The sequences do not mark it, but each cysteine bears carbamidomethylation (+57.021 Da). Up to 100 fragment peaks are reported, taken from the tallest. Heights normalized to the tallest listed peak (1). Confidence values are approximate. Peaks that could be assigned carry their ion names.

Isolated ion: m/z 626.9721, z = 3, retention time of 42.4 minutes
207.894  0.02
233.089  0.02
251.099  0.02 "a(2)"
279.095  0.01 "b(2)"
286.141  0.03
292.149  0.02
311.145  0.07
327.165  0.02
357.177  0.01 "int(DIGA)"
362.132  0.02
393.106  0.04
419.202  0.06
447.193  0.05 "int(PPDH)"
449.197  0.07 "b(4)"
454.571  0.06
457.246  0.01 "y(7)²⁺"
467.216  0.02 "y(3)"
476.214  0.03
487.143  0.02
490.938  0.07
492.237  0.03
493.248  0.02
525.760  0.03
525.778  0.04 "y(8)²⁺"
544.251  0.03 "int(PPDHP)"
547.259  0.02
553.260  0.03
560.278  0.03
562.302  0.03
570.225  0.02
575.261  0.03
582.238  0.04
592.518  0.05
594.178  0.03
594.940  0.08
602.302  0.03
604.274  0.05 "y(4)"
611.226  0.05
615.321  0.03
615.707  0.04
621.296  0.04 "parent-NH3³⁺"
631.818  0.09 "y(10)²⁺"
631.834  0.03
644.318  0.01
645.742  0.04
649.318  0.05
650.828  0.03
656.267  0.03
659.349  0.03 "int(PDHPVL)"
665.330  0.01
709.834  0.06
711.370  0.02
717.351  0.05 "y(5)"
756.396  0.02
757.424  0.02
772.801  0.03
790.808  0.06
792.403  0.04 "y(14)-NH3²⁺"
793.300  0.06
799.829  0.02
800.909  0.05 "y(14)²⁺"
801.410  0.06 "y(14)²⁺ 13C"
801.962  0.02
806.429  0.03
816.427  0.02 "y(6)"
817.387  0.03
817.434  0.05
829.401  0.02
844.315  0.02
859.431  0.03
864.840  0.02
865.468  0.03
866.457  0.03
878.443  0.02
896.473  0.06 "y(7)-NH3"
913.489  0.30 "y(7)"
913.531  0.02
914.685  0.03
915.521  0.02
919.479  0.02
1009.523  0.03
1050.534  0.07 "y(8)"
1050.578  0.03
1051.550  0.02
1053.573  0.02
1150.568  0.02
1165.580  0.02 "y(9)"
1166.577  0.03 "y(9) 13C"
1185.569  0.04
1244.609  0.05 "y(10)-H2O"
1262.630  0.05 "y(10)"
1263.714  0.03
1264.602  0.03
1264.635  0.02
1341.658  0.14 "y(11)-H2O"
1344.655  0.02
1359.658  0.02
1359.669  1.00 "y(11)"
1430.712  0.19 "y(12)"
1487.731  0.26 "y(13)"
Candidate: YDIGAPPDHPVLHEYR (almost certain)
Modifications: none; Molecular formula: C86H123N23O25; Theoretical neutral mass: 1877.9060 Da; Intensity explained: 56%; Cleavages seen: 12 of 15; Precursor neutral mass: 1877.894 Da; Residues the ladder does not order: Y1-D2, E14-R16

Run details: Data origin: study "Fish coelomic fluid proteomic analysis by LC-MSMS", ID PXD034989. Proteins were subjected to digestion with trypsin. MS/MS acquired on timsTOF Pro.